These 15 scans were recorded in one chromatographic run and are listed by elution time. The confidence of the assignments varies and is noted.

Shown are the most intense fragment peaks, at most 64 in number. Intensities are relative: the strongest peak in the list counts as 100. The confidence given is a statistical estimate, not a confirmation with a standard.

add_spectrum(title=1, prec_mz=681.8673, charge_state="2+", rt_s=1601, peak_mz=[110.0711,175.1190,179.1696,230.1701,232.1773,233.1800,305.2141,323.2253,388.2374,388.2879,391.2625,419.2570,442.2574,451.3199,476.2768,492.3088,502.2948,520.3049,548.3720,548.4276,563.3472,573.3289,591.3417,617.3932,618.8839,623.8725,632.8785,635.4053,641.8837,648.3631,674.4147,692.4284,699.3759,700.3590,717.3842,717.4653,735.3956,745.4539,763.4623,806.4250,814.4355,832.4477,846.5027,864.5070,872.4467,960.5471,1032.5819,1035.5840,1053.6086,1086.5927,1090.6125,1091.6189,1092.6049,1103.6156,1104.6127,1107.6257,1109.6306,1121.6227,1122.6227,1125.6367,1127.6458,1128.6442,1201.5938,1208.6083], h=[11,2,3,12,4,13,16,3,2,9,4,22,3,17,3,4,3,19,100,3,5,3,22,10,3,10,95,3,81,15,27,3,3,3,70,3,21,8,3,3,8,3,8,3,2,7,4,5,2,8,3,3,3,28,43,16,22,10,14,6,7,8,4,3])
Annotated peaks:
451.3199 y1+
548.3720 y2+
419.2570 b1+
520.3049 b2+
591.3417 b3+
648.3631 b4+
617.3932 y3-H3PO4+
674.4147 y4-H3PO4+
745.4539 y5-H3PO4+
846.5027 y6-H3PO4+
502.2948 b2-H2O+
573.3289 b3-H2O+
717.3842 b5-H3PO4+
814.4355 b6-H3PO4+
391.2625 a1+
492.3088 a2+
563.3472 a3+
632.8785 precursor-H3PO4++
305.2141 intact tag
Sequences that fit: {"(+304.21)-NTAGS(+79.97)PK(+304.21)": "almost certain, 99%"}
Calculated monoisotopic mass: 1361.7201 Da
Intensity explained: 53%
Measured neutral mass: 1361.720 Da

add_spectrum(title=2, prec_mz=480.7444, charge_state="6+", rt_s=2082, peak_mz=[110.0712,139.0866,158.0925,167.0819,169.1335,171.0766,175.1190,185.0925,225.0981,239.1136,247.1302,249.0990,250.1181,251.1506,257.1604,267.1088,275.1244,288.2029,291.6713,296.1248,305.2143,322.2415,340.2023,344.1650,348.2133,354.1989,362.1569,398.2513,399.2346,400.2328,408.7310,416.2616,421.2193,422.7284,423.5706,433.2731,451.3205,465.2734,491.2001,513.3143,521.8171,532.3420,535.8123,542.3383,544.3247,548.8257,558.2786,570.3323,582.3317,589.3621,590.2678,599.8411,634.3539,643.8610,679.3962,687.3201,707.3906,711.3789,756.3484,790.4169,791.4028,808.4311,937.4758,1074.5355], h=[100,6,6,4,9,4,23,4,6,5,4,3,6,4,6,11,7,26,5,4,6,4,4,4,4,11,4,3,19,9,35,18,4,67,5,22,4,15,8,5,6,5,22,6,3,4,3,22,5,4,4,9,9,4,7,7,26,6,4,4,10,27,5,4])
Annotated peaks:
175.1190 y1+
288.2029 y2+
416.2616 y3+
513.3143 y4+
257.1604 y4++
433.2731 b1+
570.3323 b2+
707.3906 b3+
354.1989 b3++
422.7284 b4++
535.8123 b6++
599.8411 b7++
400.2328 b7+++
158.0925 y1-NH3+
398.2513 y3-H2O+
399.2346 y3-NH3+
582.3317 y5-H3PO4+
291.6713 y5-H3PO4++
711.3789 y6-H3PO4+
808.4311 y7-H3PO4+
937.4758 y8-H3PO4+
1074.5355 y9-H3PO4+
634.3539 b8-H2O++
542.3383 a2+
679.3962 a3+
167.0819 SP-H2O internal
185.0925 SP internal
225.0981 SH internal
239.1136 HE-CO internal
247.1302 HH-CO internal
249.0990 HE-H2O internal
251.1506 HL internal
267.1088 HE internal
275.1244 HH internal
362.1569 SHH internal
421.2193 PVSH internal
491.2001 SHHE internal
558.2786 PVSHH internal
687.3201 PVSHHE internal
110.0712 immonium H
305.2143 intact tag
Sequences that fit: {"(+304.21)-QHHHLLQSPVSHHEPES(+79.97)PQLR isolated at M+2": "almost certain, 98%"}
Calculated monoisotopic mass: 2876.4156 Da
Intensity explained: 78%
Measured neutral mass: 2878.423 Da (M+2 peak)

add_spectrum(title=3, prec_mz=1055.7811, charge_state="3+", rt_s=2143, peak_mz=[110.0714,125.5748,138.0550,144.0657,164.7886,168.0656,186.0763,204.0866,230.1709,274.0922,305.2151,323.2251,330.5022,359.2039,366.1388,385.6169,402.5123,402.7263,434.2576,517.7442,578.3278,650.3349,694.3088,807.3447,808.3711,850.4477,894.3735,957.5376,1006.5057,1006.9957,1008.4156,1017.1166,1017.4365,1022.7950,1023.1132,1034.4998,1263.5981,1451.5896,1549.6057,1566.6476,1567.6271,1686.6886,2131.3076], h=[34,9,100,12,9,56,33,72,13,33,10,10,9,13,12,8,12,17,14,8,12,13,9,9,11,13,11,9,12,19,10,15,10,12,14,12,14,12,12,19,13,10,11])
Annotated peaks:
359.2039 y3+
807.3447 y7+
894.3735 y8+
1008.4156 y9+
1451.5896 y13+
434.2576 b1+
650.3349 b3+
850.4477 b5+
1017.4365 b6+
1034.4998 b7-H3PO4+
110.0714 immonium H
305.2151 intact tag
Sequences that fit: {"(+304.21)-ETDSLS(+79.97)DEVTHNSNQNNSNC(+57.02)SSPSR isolated at M+2": "about even, 60%", "(+304.21)-ETDSLS(+79.97)DEVTHN(+0.98)SNQNNSNC(+57.02)SSPSR isolated at M+1": "less likely, 15%", "(+304.21)-ETDS(+79.97)LSDEVTHNSNQNNSNC(+57.02)SSPSR isolated at M+2": "less likely, 5%"}
Measured neutral mass: 3164.321 Da (M+2 peak)

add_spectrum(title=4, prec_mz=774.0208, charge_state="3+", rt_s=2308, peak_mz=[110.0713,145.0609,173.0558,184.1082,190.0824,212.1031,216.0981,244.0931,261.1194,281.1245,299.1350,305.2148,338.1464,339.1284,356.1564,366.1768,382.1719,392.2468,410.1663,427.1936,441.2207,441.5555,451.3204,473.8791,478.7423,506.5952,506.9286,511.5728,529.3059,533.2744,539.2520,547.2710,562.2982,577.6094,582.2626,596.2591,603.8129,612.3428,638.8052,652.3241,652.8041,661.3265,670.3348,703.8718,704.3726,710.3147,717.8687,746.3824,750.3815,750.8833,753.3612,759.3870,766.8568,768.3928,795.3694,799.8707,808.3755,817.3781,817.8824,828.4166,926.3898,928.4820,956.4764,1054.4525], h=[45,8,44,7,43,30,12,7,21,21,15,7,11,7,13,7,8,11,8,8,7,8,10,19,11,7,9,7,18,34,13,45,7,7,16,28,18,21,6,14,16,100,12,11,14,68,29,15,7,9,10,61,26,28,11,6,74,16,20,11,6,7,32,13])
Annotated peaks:
190.0824 y2+
261.1194 y3+
392.2468 b1+
529.3059 b2+
926.3898 b5+
1054.4525 b7+
596.2591 b8++
652.8041 b9++
710.3147 b10++
766.8568 b11++
817.3781 b12++
173.0558 y2-NH3+
244.0931 y3-NH3+
612.3428 b3-H2O+
828.4166 b5-H3PO4+
956.4764 b7-H3PO4+
478.7423 b7-H3PO4++
547.2710 b8-H3PO4++
603.8129 b9-H3PO4++
661.3265 b10-H3PO4++
717.8687 b11-H3PO4++
768.3928 b12-H3PO4++
808.3755 b12-H2O++
145.0609 SG internal
184.1082 PN-CO internal
212.1031 PN internal
216.0981 SGA internal
281.1245 PNS-H2O internal
299.1350 PNS internal
356.1564 PNSG internal
366.1768 HLD internal
427.1936 PNSGA internal
110.0713 immonium H
305.2148 intact tag
817.8824 b12++ M+1
Sequences that fit: {"(+304.21)-SHTS(+79.97)EGAHLDITPNSGAAGN": "more likely than not, 80%", "(+304.21)-SHT(+79.97)SEGAHLDITPNSGAAGN": "less likely, 15%"}
Measured neutral mass: 2319.041 Da

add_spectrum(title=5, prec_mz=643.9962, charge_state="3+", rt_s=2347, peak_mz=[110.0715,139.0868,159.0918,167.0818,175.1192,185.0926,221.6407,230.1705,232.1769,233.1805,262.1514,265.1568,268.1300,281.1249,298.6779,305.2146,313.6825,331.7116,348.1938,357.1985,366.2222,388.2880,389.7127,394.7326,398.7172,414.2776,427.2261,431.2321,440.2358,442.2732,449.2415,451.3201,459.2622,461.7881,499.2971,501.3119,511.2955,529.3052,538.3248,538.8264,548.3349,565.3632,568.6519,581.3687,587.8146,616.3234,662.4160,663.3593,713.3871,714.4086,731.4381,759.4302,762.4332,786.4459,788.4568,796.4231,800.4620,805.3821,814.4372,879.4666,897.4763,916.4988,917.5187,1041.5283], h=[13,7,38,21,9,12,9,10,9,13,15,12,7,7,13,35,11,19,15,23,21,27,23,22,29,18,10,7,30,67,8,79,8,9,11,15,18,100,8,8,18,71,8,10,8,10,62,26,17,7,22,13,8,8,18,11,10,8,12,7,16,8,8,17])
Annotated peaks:
451.3201 y1+
565.3632 y2+
662.4160 y3+
331.7116 y3++
442.2732 b1+
221.6407 b1++
529.3052 b2+
265.1568 b2++
313.6825 b3++
713.3871 b4+
357.1985 b4++
814.4372 b5+
548.3349 y2-NH3+
731.4381 y4-H3PO4+
366.2222 y4-H3PO4++
917.5187 y5-H3PO4+
459.2622 y5-H3PO4++
511.2955 b2-H2O+
348.1938 b4-H2O++
796.4231 b5-H2O+
398.7172 b5-H2O++
897.4763 b6-H2O+
449.2415 b6-H2O++
414.2776 a1+
501.3119 a2+
786.4459 a5+
167.0818 SP-H2O internal
185.0926 SP internal
110.0715 immonium H
159.0918 immonium W
305.2146 intact tag
Sequences that fit: {"(+304.21)-HSPSTTWS(+79.97)PNK(+304.21)": "almost certain, 99%"}
Calculated monoisotopic mass: 1928.9643 Da
Intensity explained: 67%
Measured neutral mass: 1928.967 Da

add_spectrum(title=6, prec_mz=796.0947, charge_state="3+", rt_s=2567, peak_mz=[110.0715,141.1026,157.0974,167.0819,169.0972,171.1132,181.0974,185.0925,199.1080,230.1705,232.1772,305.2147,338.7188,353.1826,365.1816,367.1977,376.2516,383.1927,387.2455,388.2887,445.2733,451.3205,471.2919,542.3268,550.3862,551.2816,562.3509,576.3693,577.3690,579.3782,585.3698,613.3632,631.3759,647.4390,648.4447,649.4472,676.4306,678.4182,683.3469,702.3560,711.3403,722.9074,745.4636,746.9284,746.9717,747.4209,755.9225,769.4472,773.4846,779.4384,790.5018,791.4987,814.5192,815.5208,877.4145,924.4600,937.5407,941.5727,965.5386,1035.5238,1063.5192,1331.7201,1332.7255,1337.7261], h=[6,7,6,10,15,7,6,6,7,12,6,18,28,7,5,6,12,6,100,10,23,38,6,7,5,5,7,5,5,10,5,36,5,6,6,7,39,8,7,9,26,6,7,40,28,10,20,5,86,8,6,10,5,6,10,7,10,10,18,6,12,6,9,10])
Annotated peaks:
451.3205 y1+
579.3782 y2+
676.4306 y3+
338.7188 y3++
773.4846 y4+
387.2455 y4++
941.5727 y6+
471.2919 y6++
376.2516 b1+
711.3403 b4+
1063.5192 b8+
562.3509 y2-NH3+
445.2733 b2-H3PO4+
542.3268 b3-H3PO4+
613.3632 b4-H3PO4+
877.4145 b6-H2O+
965.5386 b8-H3PO4+
683.3469 a4+
1035.5238 a8+
141.1026 PA-CO internal
157.0974 PS-CO internal
167.0819 PS-H2O internal
169.0972 PA internal
171.1132 PT-CO internal
181.0974 PT-H2O internal
185.0925 PS internal
199.1080 PT internal
353.1826 PAPS internal
367.1977 PTPA internal
383.1927 PSPT internal
551.2816 PAPSPT internal
305.2147 intact tag
Sequences that fit: {"(+304.21)-AS(+79.97)PAPSPAPSPTPAPPQK(+304.21)": "almost certain, 99%"}
Calculated monoisotopic mass: 2385.2591 Da
Intensity explained: 66%
Measured neutral mass: 2385.262 Da

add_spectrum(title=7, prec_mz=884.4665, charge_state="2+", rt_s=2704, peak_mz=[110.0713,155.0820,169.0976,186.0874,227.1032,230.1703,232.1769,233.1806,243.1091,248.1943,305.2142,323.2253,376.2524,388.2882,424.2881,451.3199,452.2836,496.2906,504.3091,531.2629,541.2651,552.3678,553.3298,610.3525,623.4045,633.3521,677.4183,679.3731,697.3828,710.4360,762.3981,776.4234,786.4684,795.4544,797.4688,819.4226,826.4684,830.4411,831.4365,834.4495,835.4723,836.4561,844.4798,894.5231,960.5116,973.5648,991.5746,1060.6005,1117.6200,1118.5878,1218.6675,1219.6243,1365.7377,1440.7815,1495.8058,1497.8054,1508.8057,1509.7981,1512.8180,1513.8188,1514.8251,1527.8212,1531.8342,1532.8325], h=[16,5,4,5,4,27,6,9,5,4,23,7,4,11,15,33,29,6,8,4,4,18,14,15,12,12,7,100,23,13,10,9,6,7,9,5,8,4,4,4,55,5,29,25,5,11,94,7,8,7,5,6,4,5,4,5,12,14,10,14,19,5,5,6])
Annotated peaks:
451.3199 y1+
552.3678 y2+
623.4045 y3+
710.4360 y4+
797.4688 y5+
894.5231 y6+
991.5746 y7+
496.2906 y7++
452.2836 b1+
553.3298 b2+
610.3525 b3+
973.5648 y7-H2O+
1060.6005 y8-H3PO4+
1117.6200 y9-H3PO4+
1218.6675 y10-H3PO4+
679.3731 b4-H3PO4+
776.4234 b5-H3PO4+
960.5116 b7-H3PO4+
1118.5878 b9-H3PO4+
1219.6243 b10-H3PO4+
424.2881 a1+
835.4723 precursor-H3PO4++
541.2651 PPSSAT internal
305.2142 intact tag
Sequences that fit: {"(+304.21)-FTGS(+79.97)PPSSATK(+304.21)": "almost certain, 99%"}
Calculated monoisotopic mass: 1766.9101 Da
Intensity explained: 60%
Measured neutral mass: 1766.918 Da

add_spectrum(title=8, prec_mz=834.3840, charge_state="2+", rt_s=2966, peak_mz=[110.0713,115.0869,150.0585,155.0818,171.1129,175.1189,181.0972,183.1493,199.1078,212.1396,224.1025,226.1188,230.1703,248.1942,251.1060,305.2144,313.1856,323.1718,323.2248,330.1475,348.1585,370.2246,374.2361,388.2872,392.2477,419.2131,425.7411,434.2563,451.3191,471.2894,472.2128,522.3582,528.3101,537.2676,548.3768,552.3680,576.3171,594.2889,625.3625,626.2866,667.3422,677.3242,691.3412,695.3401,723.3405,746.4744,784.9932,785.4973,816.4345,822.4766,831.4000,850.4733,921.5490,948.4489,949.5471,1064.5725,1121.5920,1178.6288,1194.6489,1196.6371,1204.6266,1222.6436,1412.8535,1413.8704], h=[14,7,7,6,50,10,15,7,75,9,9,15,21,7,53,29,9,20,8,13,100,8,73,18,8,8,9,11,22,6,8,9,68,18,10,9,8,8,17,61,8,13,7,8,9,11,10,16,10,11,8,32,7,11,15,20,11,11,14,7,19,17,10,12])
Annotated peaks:
150.0585 y1+
251.1060 y2+
348.1585 y3+
472.2128 b1+
626.2866 b3+
723.3405 b4+
948.4489 b6+
330.1475 y3-H2O+
471.2894 b2-H3PO4+
528.3101 b3-H3PO4+
625.3625 b4-H3PO4+
850.4733 b6-H3PO4+
949.5471 b7-H3PO4+
1064.5725 b8-H3PO4+
1121.5920 b9-H3PO4+
1222.6436 b10-H3PO4+
695.3401 a4+
323.1718 PPQ internal
537.2676 PPQVD internal
576.3171 PGPPQV internal
594.2889 PPQVDG internal
305.2144 intact tag
Sequences that fit: {"(+304.21)-S(+79.97)PGPPQVDGTPTM": "almost certain, 99%"}
Calculated monoisotopic mass: 1666.7598 Da
Intensity explained: 46%
Measured neutral mass: 1666.753 Da

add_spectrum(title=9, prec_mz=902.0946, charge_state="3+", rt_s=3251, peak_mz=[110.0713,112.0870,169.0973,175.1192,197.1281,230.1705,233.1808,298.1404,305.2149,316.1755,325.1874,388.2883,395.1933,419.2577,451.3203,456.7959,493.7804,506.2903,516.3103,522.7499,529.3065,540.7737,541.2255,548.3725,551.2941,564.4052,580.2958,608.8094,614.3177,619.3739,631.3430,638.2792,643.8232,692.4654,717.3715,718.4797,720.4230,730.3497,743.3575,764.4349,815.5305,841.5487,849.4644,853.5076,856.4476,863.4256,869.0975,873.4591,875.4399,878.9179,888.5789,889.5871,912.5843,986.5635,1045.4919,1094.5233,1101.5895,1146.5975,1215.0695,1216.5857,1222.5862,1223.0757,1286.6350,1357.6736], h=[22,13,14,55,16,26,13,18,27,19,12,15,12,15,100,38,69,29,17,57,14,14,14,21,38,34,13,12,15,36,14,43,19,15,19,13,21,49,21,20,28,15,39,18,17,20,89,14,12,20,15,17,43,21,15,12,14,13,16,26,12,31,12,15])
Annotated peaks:
175.1192 y1+
631.3430 y4+
316.1755 y4++
493.7804 y7++
1101.5895 y8+
551.2941 y8++
608.8094 y9++
730.3497 y11++
419.2577 b1+
506.2903 b2+
619.3739 b3+
720.4230 b4+
849.4644 b5+
614.3177 y4-NH3+
743.3575 y5-NH3+
856.4476 y6-NH3+
878.9179 y14-H3PO4++
1146.5975 b8-H3PO4+
869.0975 precursor-H3PO4+++
110.0713 immonium H
112.0870 immonium R-NH3
305.2149 intact tag
Sequences that fit: {"(+304.21)-NSITEIS(+79.97)DNEDDLLEYHRR isolated at M+1": "almost certain, 99%"}
Calculated monoisotopic mass: 2702.2510 Da
Intensity explained: 41%
Measured neutral mass: 2703.262 Da (M+1 peak)

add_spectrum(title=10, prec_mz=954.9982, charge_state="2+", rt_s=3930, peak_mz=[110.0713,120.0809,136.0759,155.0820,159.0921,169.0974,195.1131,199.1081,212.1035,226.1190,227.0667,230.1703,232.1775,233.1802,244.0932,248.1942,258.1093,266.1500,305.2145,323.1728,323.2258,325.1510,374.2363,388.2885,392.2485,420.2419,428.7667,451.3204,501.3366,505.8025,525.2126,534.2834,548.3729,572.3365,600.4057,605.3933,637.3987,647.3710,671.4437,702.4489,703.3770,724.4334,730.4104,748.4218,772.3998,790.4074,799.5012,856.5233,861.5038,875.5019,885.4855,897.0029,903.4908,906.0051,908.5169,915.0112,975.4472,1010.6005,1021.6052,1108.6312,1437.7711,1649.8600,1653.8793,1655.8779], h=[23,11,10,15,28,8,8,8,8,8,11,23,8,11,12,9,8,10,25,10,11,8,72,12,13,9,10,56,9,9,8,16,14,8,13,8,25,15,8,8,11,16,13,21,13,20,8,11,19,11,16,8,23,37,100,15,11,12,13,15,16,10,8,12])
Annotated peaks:
451.3204 y1+
637.3987 y2+
724.4334 y3+
908.5169 y5+
1021.6052 y6+
1108.6312 y7+
1437.7711 y10+
572.3365 b3-H3PO4+
703.3770 b4-H3PO4+
790.4074 b5-H3PO4+
903.4908 b6-H3PO4+
906.0051 precursor-H3PO4++
159.0921 immonium W
305.2145 intact tag
Sequences that fit: {"(+304.21)-S(+79.97)PTMSLPSSWK(+304.21)": "highly likely, 95%"}
Calculated monoisotopic mass: 1907.9713 Da
Intensity explained: 38%
Measured neutral mass: 1907.982 Da

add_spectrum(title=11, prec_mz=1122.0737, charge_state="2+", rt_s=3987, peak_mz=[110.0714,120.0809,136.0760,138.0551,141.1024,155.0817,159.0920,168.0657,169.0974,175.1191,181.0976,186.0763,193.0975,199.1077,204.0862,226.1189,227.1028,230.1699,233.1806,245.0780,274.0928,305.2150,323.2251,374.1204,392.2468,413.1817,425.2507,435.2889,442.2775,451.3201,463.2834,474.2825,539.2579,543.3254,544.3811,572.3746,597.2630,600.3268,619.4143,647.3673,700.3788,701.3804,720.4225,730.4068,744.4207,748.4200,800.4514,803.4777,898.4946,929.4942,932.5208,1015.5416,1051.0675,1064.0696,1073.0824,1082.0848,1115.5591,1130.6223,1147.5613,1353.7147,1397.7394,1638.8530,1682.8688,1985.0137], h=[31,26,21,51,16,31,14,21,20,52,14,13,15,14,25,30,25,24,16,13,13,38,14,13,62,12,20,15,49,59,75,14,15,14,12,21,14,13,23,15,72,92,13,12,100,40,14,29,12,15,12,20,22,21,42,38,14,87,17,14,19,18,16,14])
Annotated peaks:
175.1191 y1+
442.2775 y4+
543.3254 y5+
803.4777 y7+
932.5208 y8+
1130.6223 y10+
392.2468 b1+
463.2834 b2+
647.3673 b4+
748.4200 b5+
425.2507 y4-NH3+
600.3268 y11-H3PO4++
1397.7394 y13-H3PO4+
1682.8688 y16-H3PO4+
730.4068 b5-H2O+
1015.5416 b8-H3PO4+
435.2889 a2+
720.4225 a5+
1073.0824 precursor-H3PO4++
120.0809 immonium F
305.2150 intact tag
Sequences that fit: {"(+304.21)-SAPSTPTS(+79.97)PTEFLTPGLR": "highly likely, 90%", "(+304.21)-SAPSTPT(+79.97)SPTEFLTPGLR": "less likely, 5%"}
Calculated monoisotopic mass: 2242.1207 Da
Intensity explained: 39%
Measured neutral mass: 2242.133 Da

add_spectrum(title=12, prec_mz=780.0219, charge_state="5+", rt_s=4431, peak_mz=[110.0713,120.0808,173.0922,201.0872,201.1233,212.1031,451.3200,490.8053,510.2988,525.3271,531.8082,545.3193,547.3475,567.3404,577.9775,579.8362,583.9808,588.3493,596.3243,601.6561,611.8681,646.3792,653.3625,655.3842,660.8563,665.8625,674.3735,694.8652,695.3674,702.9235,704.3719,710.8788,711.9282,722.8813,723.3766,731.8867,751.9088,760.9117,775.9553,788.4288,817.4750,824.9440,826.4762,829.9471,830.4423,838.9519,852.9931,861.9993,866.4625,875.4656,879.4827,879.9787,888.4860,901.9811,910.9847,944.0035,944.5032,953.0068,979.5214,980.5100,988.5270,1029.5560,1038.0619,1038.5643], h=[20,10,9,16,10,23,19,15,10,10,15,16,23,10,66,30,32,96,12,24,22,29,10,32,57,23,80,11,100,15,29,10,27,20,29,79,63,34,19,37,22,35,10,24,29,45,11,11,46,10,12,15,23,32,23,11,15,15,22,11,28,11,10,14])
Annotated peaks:
525.3271 y4+
531.8082 y8++
588.3493 y9++
674.3735 y11++
731.8867 y12++
788.4288 y13++
838.9519 y14++
888.4860 y15++
953.0068 y16++
988.5270 y17++
1038.0619 y18++
660.8563 b6++
704.3719 b7++
760.9117 b8++
824.9440 b9++
875.4656 b10++
910.9847 b11++
579.8362 y9-NH3++
665.8625 y11-NH3++
722.8813 y12-H2O++
723.3766 y12-NH3++
829.9471 y14-H2O++
830.4423 y14-NH3++
879.4827 y15-H2O++
879.9787 y15-NH3++
944.0035 y16-H2O++
944.5032 y16-NH3++
979.5214 y17-H2O++
1029.5560 y18-NH3++
490.8053 b4-H3PO4++
547.3475 b5-H3PO4++
611.8681 b6-H3PO4++
655.3842 b7-H3PO4++
695.3674 b7-H2O++
711.9282 b8-H3PO4++
751.9088 b8-H2O++
775.9553 b9-H3PO4++
826.4762 b10-H3PO4++
866.4625 b10-H2O++
861.9993 b11-H3PO4++
901.9811 b11-H2O++
173.0922 TA internal
201.0872 AE internal
201.1233 SL internal
110.0713 immonium H
120.0808 immonium F
1038.5643 y18++ M+1
Sequences that fit: {"(+304.21)-K(+304.21)SSS(+79.97)LESLQTAVAEVTLN(+0.98)GDIPFHRPRPR isolated at M+1": "highly likely, 90%"}
Calculated monoisotopic mass: 3894.0650 Da
Intensity explained: 80%
Measured neutral mass: 3895.073 Da (M+1 peak)

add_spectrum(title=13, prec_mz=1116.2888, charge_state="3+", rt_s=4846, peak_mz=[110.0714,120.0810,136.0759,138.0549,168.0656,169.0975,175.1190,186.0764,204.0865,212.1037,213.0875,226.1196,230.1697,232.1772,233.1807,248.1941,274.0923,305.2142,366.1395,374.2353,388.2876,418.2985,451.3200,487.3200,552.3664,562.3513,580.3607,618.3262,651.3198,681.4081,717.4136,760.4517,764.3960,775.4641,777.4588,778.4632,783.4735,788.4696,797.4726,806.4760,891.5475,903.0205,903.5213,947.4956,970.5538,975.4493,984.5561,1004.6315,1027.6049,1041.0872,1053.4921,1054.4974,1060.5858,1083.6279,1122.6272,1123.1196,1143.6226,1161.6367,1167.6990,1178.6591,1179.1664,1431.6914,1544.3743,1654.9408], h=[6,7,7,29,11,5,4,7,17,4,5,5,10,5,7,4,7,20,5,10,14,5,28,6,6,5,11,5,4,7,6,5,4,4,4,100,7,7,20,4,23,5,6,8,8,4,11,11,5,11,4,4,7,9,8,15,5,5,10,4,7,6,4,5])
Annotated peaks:
451.3200 y1+
580.3607 y2+
681.4081 y3+
778.4632 y4+
891.5475 y5+
1004.6315 y6+
1167.6990 y7+
1654.9408 y11+
562.3513 y2-H2O+
760.4517 y4-H2O+
487.3200 b2-H3PO4+
717.4136 b4-H3PO4+
947.4956 b6-H3PO4+
1060.5858 b7-H3PO4+
1161.6367 b8-H3PO4+
797.4726 b9-H3PO4++
903.0205 b11-H3PO4++
984.5561 b12-H3PO4++
1041.0872 b13-H3PO4++
1122.6272 b14-H3PO4++
1179.1664 b15-H3PO4++
212.1037 PN internal
764.3960 PNYLYL internal
136.0759 immonium Y
305.2142 intact tag
903.5213 b11-H3PO4++ M+1
1123.1196 b14-H3PO4++ M+1
Sequences that fit: {"(+304.21)-S(+79.97)LTETELTK(+304.21)PNYLYLLPTEK(+304.21) isolated at M+1": "highly likely, 95%"}
Calculated monoisotopic mass: 3344.8342 Da
Intensity explained: 58%
Measured neutral mass: 3345.845 Da (M+1 peak)

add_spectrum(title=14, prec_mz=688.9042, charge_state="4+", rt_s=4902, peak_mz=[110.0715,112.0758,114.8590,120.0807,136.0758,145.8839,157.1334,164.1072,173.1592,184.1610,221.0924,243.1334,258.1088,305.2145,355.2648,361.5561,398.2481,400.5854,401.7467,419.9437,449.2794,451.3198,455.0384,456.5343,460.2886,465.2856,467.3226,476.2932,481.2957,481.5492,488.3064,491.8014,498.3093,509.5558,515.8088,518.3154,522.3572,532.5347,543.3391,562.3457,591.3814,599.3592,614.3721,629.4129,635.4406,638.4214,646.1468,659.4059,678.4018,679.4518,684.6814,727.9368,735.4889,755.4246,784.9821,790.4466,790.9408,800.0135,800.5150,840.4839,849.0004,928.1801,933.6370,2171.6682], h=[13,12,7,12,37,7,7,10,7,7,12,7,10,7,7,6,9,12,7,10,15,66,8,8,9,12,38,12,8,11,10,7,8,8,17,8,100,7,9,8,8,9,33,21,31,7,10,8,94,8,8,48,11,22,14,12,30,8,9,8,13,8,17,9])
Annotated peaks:
451.3198 y1+
522.3572 y2+
635.4406 y3+
614.3721 b5++
678.4018 b6++
727.9368 b7++
849.0004 b9++
933.6370 b3-H3PO4+
467.3226 b3-H3PO4++
629.4129 b6-H3PO4++
735.4889 b8-H3PO4++
800.0135 b9-H3PO4++
840.4839 b9-NH3++
221.0924 YG internal
243.1334 LE internal
258.1088 GEA internal
136.0758 immonium Y
305.2145 intact tag
800.5150 b9-H3PO4++ M+1
Sequences that fit: {"(+304.21)-K(+304.21)LT(+79.97)PVQVLEYGEAIAK(+304.21) isolated at M+1": "almost certain, 99%"}
Calculated monoisotopic mass: 2750.5805 Da
Intensity explained: 56%
Measured neutral mass: 2751.588 Da (M+1 peak)

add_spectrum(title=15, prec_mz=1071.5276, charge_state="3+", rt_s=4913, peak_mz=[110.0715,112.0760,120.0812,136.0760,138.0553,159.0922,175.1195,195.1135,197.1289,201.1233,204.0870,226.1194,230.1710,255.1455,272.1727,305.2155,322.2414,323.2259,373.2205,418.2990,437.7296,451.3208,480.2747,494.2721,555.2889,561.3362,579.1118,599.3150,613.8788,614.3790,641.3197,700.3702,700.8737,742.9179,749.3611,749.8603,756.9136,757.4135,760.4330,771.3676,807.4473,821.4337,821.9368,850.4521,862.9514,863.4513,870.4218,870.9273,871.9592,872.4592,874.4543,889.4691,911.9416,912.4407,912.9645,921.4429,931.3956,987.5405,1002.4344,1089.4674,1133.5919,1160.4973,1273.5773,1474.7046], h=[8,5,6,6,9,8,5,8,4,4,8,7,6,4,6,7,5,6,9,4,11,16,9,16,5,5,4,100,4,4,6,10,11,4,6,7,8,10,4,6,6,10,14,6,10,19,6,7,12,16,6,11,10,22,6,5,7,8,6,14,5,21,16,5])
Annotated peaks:
175.1195 y1+
272.1727 y2+
373.2205 y3+
599.3150 y5+
771.3676 y7+
931.3956 y8+
1002.4344 y9+
1089.4674 y10+
1160.4973 y11+
1273.5773 y12+
641.3197 b8++
749.3611 b10++
870.4218 b12++
255.1455 y2-NH3+
874.4543 b5-H3PO4+
437.7296 b5-H3PO4++
987.5405 b6-H3PO4+
494.2721 b6-H3PO4++
700.3702 b10-H3PO4++
756.9136 b11-H3PO4++
821.4337 b12-H3PO4++
871.9592 b13-H3PO4++
911.9416 b13-H2O++
912.4407 b13-NH3++
197.1289 PV internal
201.1233 TV internal
305.2155 intact tag
700.8737 b10-H3PO4++ M+1
749.8603 b10++ M+1
757.4135 b11-H3PO4++ M+1
821.9368 b12-H3PO4++ M+1
870.9273 b12++ M+1
872.4592 b13-H3PO4++ M+1
Sequences that fit: {"(+304.21)-SRPC(+57.02)S(+79.97)LPVSELETVIASAC(+57.02)GDPETPR": "about even, 60%", "(+304.21)-S(+79.97)RPC(+57.02)SLPVSELETVIASAC(+57.02)GDPETPR": "less likely, 25%"}
Measured neutral mass: 3211.561 Da

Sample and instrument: Origin (species): Homo sapiens. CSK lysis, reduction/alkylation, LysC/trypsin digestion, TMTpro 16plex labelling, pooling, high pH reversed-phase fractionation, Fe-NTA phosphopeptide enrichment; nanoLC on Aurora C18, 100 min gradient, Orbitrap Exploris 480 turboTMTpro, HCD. Sample details: strain: HEC-50B; material: cells; time: 12 days culture; extract: phosphopeptides (Fe-NTA enrichment); mixed conditions: wild type and MAPK14 knockout, 2D monolayer and 3D spheroid; fraction: 4. The digest was prepared with trypsin. The spectra come from Orbitrap Exploris 480, and fragmentation was by HCD.